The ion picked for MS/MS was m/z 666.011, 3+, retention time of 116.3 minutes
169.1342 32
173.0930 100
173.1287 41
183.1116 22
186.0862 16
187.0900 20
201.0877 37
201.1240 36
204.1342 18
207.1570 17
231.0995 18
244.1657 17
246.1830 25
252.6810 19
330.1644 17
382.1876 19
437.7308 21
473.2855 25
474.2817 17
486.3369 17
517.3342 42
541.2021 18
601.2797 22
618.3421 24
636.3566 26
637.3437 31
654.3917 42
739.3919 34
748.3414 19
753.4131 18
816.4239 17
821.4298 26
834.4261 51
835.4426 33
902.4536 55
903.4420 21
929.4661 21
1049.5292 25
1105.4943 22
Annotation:
m/z 246.1830: y2 +VK
m/z 618.3421: y6
m/z 834.4261: y8 +DT
m/z 739.3919: b6
m/z 902.4536: b7 +Y
m/z 1049.5292: b8 +F
m/z 816.4239: y8-H2O
Peptide: VFHLQNYFIDTVASDVK, fairly high
Modifications: none
Formula: C93H138N22O27
Calculated mass: 1995.0102 Da
Backbone bonds with an ion: 6 of 16
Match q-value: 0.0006
Measured neutral mass: 1995.011 Da
Order not fixed by the main ion series: V1-N6, D10-T11, V12-D15, V16-K17

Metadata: Origin (species): Mus musculus. Proteins were subjected to digestion with trypsin. Spectra from Orbitrap Exploris 480, fragmentation method HCD.